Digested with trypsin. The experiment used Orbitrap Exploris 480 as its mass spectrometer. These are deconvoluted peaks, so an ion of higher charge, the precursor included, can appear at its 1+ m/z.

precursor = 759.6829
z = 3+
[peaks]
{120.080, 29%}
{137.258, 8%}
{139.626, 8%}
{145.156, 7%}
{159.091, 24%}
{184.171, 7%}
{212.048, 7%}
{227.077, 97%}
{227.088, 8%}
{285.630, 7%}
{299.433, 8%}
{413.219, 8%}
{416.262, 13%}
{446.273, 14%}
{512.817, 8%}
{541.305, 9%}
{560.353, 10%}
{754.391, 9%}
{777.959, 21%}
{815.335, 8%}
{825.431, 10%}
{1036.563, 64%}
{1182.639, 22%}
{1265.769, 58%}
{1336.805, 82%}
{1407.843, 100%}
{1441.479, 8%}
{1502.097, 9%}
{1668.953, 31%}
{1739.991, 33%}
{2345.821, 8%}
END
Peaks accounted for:
  754.391 y5
  825.431 y6 +A
  413.219 y6++
  120.080 immonium F
Candidate peptides:
- [TMTpro]-MQNNPSDDDMAEFFRR (0.60)
- none of these (0.40)